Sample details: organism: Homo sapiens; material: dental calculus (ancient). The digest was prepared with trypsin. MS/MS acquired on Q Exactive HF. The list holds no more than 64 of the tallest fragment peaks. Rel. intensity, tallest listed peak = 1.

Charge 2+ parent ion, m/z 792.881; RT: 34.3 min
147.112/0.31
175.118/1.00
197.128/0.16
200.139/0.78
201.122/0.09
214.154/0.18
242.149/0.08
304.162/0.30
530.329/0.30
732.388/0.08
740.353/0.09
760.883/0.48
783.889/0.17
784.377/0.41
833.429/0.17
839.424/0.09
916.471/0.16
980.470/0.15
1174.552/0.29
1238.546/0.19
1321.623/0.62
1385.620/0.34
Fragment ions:
y1 +R: 175.118
y2 +E: 304.162
y4 +LL: 530.329
y6 +SD: 732.388
y7 +T: 833.429
y8 +M[Oxidation]: 980.470
y10 +EE: 1238.546
y11 +F: 1385.620
b2 +AK: 200.139
y8-CH4SO: 916.471
y10-CH4SO: 1174.552
y11-CH4SO: 1321.623
p-CH4SO++: 760.883
p-NH3++: 784.377
Peptide matches:
1. AKFEEM[Oxidation]TSDLLER: 99%
Chemical formula: C67H109N17O25S; Intensity explained: 82%; Bond coverage: 8 of 12; Measured neutral mass: 1583.747 Da